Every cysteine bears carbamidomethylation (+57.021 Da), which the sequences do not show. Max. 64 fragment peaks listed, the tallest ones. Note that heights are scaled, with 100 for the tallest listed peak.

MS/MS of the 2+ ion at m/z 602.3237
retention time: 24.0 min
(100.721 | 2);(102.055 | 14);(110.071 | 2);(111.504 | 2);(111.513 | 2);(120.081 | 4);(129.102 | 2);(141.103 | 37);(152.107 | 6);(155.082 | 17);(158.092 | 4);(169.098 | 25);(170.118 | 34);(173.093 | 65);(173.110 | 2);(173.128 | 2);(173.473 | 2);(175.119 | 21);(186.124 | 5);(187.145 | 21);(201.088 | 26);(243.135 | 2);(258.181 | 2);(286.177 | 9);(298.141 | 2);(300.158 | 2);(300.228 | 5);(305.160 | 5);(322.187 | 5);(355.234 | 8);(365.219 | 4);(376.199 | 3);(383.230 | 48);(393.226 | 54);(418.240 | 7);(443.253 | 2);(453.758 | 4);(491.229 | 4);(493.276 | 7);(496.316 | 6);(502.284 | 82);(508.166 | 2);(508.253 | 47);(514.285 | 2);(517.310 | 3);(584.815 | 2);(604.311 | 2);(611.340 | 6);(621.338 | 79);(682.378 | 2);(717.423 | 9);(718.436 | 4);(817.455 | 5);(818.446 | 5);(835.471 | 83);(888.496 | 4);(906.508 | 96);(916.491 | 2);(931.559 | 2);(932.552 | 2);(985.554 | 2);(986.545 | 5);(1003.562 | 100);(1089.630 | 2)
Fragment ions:
| m/z | ion |
|---|---|
| 102.055 | immonium E |
| 120.081 | immonium F |
| 141.103 | int PA-CO |
| 158.092 | y(1)-NH3 |
| 169.098 | int PA |
| 173.093 | a(2) |
| 175.119 | y(1) |
| 201.088 | b(2) |
| 258.181 | int AK[+86.0368]-CO |
| 286.177 | int AK[+86.0368] |
| 298.141 | b(3) |
| 300.158 | int IDA |
| 305.160 | y(2)-NH3 |
| 322.187 | y(2) |
| 376.199 | y(3)-NH3 |
| 383.230 | int PAK[+86.0368] |
| 393.226 | y(3) |
| 418.240 | y(6)^2 |
| 443.253 | int K[+86.0368]ID |
| 453.758 | y(7)^2 |
| 491.229 | y(4)-NH3 |
| 493.276 | y(8)-H2O^2 |
| 496.316 | int PAK[+86.0368]I |
| 502.284 | y(8)^2 |
| 508.253 | y(4) |
| 514.285 | int AK[+86.0368]ID |
| 604.311 | y(5)-NH3 |
| 611.340 | int PAK[+86.0368]ID |
| 621.338 | y(5) |
| 682.378 | int PAK[+86.0368]IDA |
| 817.455 | y(6)-H2O |
| 818.446 | y(6)-NH3 |
| 835.471 | y(6) |
| 888.496 | y(7)-H2O |
| 906.508 | y(7) |
| 985.554 | y(8)-H2O |
| 1003.562 | y(8) |
Best hit: AEPAK[+86.0368]IDAFR, very likely
Error: +2.7 ppm
Bonds covered: 8 of 9
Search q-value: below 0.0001
Source protein: Phosphoglycerate kinase 1 (Pgk1, P09411)
Residues: 142-151
Taxon: Mus musculus
Neutral mass: 1202.633 Da
Stretches of unproven order: A1-E2

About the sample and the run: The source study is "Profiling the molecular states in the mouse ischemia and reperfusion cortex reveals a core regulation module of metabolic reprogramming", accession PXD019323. Species: Mus musculus. The study examines how lactate accumulating during the ischemia stage of ischemic stroke affects brain injury through protein lysine lactylation. Label-free proteome and lactylproteome profiling compared mouse ischemic cortex from sham mice, mice after 6 h ischemia, and mice after 1.5 h ischemia plus 24 h reperfusion, with three replicates per group. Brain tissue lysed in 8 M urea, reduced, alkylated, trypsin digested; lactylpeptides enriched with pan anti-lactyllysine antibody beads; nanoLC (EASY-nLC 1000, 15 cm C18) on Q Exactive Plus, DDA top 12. Peptides were generated by digestion with trypsin. The instrument was Q Exactive Plus, and the fragmentation method was HCD.